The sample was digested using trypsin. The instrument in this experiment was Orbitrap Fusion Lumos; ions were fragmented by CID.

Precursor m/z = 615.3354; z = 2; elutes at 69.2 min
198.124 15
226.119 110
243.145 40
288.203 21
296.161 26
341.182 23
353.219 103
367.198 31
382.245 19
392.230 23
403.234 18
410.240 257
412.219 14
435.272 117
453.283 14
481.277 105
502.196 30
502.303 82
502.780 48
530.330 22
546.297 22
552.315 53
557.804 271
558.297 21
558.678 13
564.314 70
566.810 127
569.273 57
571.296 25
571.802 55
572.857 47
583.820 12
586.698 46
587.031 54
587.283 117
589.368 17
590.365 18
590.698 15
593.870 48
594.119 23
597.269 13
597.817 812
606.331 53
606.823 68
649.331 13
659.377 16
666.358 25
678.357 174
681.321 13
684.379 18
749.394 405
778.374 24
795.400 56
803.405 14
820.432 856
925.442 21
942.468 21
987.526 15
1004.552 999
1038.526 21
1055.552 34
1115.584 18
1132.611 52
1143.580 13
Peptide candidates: {"PQK(prop)AANEFLR": "probable"}
PTMs: propionylation on K3
Explained intensity: 69%
Backbone bonds with an ion: 9 of 9
Protein match: Large ribosomal subunit protein uL22 (rpl22p, A0A060HD96)
Protein positions: 87-96
Cleavage: one end was not made by the enzyme
Residues whose order the peaks leave open: none
Labelled peaks: 198.124 a2, 226.119 b2, 288.203 y2, 382.245 a3, 392.230 b3-H2O, 410.240 b3, 435.272 y3, 453.283 a4, 481.277 b4, 502.780 y8 2+, 552.315 b5, 557.804 y9-H2O 2+, 558.297 y9-NH3 2+, 564.314 y4, 566.810 y9 2+, 606.331 precursor-H2O 2+, 606.823 precursor-NH3 2+, 649.331 b6-NH3, 666.358 b6, 678.357 y5, 749.394 y6, 778.374 b7-NH3, 795.400 b7, 803.405 y7-NH3, 820.432 y7, 925.442 b8-NH3, 942.468 b8, 987.526 y8-NH3, 1004.552 y8, 1038.526 b9-NH3, 1055.552 b9, 1115.584 y9-NH3, 1132.611 y9